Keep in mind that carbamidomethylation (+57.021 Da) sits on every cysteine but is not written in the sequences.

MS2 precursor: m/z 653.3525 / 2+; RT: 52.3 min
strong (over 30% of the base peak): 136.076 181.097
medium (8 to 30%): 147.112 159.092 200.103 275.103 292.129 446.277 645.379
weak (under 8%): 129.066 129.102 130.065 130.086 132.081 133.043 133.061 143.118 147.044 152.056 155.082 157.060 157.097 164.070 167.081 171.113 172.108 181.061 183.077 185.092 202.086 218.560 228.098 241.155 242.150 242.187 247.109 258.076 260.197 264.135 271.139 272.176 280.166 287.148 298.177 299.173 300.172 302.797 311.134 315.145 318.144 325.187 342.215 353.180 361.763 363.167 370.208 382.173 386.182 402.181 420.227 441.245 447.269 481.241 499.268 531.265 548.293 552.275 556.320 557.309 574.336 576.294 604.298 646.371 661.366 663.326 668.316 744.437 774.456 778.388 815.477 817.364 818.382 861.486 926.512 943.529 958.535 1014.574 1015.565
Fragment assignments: 136.076 immonium Y | 292.129 b(2) | 200.103 int(QA) | 446.277 y(3) | 645.379 y(5) | 159.092 immonium W | 147.112 y(1) | 275.103 b(2)-17 | 370.208 int(AQAV) | 130.086 y(1)-17 | 386.182 int(AQW) | 271.139 int(AQA) | 363.167 b(3) | 129.102 y(1)-18 | 1014.574 y(9) | 299.173 int(QAV) | 260.197 y(2) | 815.477 y(7) | 272.176 int(WL-28) | 557.309 y(4)-17 | 574.336 y(4) | 300.172 int(WL) | 744.437 y(6) | 171.113 int(AV) | 242.150 int(AVA) | 926.512 y(8)-17 | 264.135 a(2) | 556.320 y(4)-18 | 287.148 int(QW-28) | 499.268 y(9)-17^2+ | 143.118 int(AV-28) | 315.145 int(QW) | 943.529 y(8) | 172.108 int(QA-28) | 242.187 y(2)-18
Call: YQAQAVAQWLK
P(correct): 99%
Precursor error: +2.1 ppm
Explained intensity: 62%
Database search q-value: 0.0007
Order not fixed by the main ion series: Y1-Q2

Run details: The study covers Lodderomyces parapsilosis and Planoprotostelium fungivorum. Sample details: material: amoeba trophozoite cytoplasmic granules; medium: 2 mM phosphate buffer with Candida parapsilosis as food; extract: 2% acetic acid extract of membrane pellet, 10 kDa concentrated. Proteins were cut into peptides with trypsin. Run on Q Exactive HF.